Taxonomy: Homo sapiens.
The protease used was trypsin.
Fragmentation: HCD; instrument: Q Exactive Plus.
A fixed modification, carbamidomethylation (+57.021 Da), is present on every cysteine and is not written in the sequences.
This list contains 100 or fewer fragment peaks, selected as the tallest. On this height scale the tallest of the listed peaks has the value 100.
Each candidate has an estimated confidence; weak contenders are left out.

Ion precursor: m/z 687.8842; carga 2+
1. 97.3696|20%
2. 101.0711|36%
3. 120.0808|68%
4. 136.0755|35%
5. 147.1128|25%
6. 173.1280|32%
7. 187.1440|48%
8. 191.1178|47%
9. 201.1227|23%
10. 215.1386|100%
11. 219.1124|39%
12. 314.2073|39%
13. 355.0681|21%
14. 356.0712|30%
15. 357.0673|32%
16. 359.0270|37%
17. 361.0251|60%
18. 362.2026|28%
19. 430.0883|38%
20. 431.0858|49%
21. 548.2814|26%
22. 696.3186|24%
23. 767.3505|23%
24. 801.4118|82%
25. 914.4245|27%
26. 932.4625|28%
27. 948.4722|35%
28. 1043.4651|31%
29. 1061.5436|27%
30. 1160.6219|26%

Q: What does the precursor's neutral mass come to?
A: Using (m/z − 1.00728) × 2, the mass is 1373.754 Da.

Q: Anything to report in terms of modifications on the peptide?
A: None to report.

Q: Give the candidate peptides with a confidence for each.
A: TLVLFPNIDAGSK
Assignment confidence: 0.99

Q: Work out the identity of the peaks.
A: immonium F = 120.0808, y1 = 147.1128, a2 = 187.1440, b2 = 215.1386, b3 = 314.2073, y4 = 362.2026, y8 = 801.4118, y9 = 948.4722, y10 = 1061.5436, y11 = 1160.6219

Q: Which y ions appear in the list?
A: y1, y4, y8, y9, y10 and y11.

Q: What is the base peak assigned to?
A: The ion observed at m/z 215.1386 is b2. It represents the first 2 residues (TL), charge 1+.

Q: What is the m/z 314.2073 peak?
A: The annotation at m/z 314.2073 is b3, which stands for the first 3 residues (TLV), charge 1+.